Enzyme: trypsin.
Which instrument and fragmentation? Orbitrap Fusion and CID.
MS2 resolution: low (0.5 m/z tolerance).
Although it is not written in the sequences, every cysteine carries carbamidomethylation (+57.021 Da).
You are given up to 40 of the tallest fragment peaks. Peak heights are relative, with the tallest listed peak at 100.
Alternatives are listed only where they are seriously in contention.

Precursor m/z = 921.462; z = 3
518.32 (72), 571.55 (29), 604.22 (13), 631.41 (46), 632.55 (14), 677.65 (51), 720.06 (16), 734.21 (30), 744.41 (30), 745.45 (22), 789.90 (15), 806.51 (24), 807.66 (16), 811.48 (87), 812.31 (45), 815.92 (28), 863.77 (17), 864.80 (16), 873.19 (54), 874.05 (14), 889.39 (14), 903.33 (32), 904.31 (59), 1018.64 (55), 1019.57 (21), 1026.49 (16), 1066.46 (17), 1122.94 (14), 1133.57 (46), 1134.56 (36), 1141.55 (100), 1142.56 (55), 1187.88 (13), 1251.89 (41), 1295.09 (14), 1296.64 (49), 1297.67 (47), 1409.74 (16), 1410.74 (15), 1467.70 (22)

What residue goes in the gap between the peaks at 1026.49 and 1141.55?
gap=115.06; residue=aspartate (D); residue mass=115.03

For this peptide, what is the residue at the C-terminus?
Arginine [R].

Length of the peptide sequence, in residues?
22 residues.

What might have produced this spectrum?
FLEELKEHDPDIYDNCLLTLER
Confidence in the match: 0.99

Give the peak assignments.
518.32 (y4) | 631.41 (y5 +L) | 744.41 (y6 +L) | 904.31 (y7 +C) | 1018.64 (y8 +N) | 1133.57 (y9 +D) | 1296.64 (y10 +Y) | 1409.74 (y11 +I) | 811.48 (y13 2+ +PD) | 1251.89 (y20 2+) | 889.39 (b7) | 1026.49 (b8 +H) | 1141.55 (b9 +D) | 571.55 (b9 2+) | 677.65 (b11 2+ +PD) | 734.21 (b12 2+ +I) | 873.19 (b14 2+ +YD) | 1295.09 (b21 2+) | 806.51 (b13-H2O 2+) | 863.77 (b21 3+ or b14-H2O 2+) | 1066.46 (b17 2+ or y17 2+) | 1122.94 (b18 2+ or y18 2+) | 632.55 (y5 13C) | 1019.57 (y8 13C) | 1134.56 (y9 13C) | 1142.56 (b9 13C) | 1297.67 (y10 13C) | 1410.74 (y11 13C)

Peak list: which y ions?
y4, y5, y6, y7, y8, y9, y10, y11, y13 and y20.

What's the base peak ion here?
The peak at m/z 1141.55 belongs to b9, i.e. the first 9 residues (FLEELKEHD), charge 1+.